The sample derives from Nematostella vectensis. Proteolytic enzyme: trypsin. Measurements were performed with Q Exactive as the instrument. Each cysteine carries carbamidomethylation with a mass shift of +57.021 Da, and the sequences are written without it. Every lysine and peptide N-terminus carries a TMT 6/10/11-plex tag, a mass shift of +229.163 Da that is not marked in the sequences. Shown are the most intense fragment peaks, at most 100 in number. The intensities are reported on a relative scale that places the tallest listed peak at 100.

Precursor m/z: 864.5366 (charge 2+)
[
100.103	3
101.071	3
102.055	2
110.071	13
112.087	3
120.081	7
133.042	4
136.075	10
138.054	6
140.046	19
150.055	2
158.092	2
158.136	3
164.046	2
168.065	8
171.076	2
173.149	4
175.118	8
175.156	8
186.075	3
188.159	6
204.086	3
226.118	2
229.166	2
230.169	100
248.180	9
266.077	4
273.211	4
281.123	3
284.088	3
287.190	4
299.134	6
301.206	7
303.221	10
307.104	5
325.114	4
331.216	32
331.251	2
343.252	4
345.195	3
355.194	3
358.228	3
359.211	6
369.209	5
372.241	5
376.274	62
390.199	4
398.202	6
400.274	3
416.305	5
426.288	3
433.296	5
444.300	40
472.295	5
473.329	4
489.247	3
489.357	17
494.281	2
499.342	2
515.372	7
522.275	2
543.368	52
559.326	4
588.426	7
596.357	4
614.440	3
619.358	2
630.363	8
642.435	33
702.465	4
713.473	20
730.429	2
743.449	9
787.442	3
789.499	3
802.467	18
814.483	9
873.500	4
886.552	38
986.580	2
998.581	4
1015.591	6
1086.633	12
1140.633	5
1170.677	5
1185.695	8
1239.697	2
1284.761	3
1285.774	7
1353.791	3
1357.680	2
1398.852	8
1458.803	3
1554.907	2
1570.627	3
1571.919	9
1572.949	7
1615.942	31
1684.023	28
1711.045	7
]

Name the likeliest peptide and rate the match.
TLVVAEPSNVIK (confidence 99%)

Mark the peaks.
102.06 is immonium E, 230.17 is intact tag, 281.12 is internal PSN-H2O, 299.13 is internal PSN, 303.22 is a1, 331.22 is b1, 376.27 is y1, 398.20 is internal PSNV, 416.31 is a2, 426.29 is b2-H2O, 444.30 is b2, 489.36 is y2, 515.37 is a3, 543.37 is b3, 588.43 is y3, 614.44 is a4, 642.44 is b4, 702.47 is y4, 713.47 is b5, 789.50 is y5, 886.55 is y6, 1015.59 is y7, 1086.63 is y8, 1140.63 is b9, 1185.70 is y9, 1284.76 is y10

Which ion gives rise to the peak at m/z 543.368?
At m/z 543.368 the ion is b3, which denotes the first 3 residues (TLV), charge 1+.

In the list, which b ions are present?
b1, b2, b3, b4, b5 and b9.

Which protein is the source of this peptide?
Dolichyl-diphosphooligosaccharide--protein glycosyltransferase 48 kDa subunit (NEMVEDRAFT_v1g186036, A7S5W3), residues 154 to 165.